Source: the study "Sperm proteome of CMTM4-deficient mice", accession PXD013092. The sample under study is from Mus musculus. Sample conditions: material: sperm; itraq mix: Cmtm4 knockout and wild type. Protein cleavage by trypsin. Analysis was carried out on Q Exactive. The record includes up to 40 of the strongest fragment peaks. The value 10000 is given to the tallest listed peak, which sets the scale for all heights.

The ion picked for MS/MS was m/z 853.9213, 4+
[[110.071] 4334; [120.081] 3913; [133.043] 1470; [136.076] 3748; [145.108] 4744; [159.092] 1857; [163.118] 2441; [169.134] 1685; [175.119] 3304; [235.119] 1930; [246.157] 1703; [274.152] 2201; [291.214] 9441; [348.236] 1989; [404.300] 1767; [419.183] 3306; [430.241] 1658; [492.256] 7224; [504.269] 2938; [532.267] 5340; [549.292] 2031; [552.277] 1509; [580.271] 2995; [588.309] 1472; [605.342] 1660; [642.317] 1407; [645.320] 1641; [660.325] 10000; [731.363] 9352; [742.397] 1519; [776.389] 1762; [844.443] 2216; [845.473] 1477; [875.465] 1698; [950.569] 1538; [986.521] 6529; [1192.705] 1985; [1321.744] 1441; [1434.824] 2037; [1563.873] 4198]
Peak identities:
y1	175.12
y4	492.26
y5	605.34
y6	742.40
y8	986.52
b3	419.18
b4	532.27
b5	660.33
b6	731.36
b7	844.44
y5-17	588.31
b5-18	642.32
a4	504.27
internal-PPAGQE	580.27
H immonium	110.07
F immonium	120.08
C(cam) immonium	133.04
Y immonium	136.08
whole tag	145.11
Plausible peptides:
#1 (+144.10)-GC(+57.02)GLQALPPAGQEPVVQEC(+57.02)YQPFHLPGYR	0.90
Mods: an iTRAQ 4-plex tag on the N-terminus, carbamidomethylation on C2 and carbamidomethylation on C19 | Calculated mass: 3411.6614 Da | Bonds covered: 10 of 28 | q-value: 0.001 | Protein's organism: Mus musculus | Observed mass: 3411.656 Da | Order taken from the database: G1-G3, P8-Q21, P22-F23, P26-Y28